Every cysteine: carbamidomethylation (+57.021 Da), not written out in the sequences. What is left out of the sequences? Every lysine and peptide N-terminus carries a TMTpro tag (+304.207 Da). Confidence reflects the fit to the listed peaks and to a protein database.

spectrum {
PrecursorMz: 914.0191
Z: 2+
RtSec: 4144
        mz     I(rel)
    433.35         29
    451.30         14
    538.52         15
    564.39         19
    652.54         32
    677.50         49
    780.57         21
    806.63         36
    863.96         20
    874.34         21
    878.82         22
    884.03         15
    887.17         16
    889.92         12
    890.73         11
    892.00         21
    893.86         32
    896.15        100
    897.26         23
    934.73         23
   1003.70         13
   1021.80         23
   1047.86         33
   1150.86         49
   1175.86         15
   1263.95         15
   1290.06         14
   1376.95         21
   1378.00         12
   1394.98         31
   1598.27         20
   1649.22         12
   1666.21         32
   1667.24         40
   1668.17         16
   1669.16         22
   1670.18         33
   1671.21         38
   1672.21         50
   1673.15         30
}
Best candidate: QMIEQLQNSK
P(correct): 0.99
Next best: -
Molecular formula: C66[13C]14H137N17[15N]4O24S | Calculated mass: 1826.0217 Da | Matched intensity: 45% | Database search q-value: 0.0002 | Source protein: Tuftelin (TUFT1, Q9NNX1) | Protein's organism: Homo sapiens | Precursor neutral mass: 1826.024 Da | Order not fixed by the main ion series: none
Identified fragments: 433.35 is b1 | 538.52 is y2 | 564.39 is b2 | 652.54 is y3 | 677.50 is b3 | 780.57 is y4 | 806.63 is b4 | 893.86 is y5 | 934.73 is b5 | 1003.70 is y6-H2O | 1021.80 is y6 | 1047.86 is b6 | 1150.86 is y7 | 1175.86 is b7 | 1263.95 is y8 | 1376.95 is b9 | 1378.00 is b9 13C | 1394.98 is y9

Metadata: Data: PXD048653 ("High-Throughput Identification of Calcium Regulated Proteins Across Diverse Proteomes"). The sample derives from Homo sapiens. HEK293T lysate mixed with EGTA, CaCl2, MgCl2 or both, heated 42-62 °C, soluble fraction collected; reduced, alkylated, SP3 cleanup, LysC/trypsin digestion, TMTpro labelling, fractionation; Orbitrap Eclipse LC-MS/MS. Proteolysis was carried out with trypsin. Run on Orbitrap Eclipse, fragmented with CID. The fragment scans are low resolution (about ±0.5 m/z).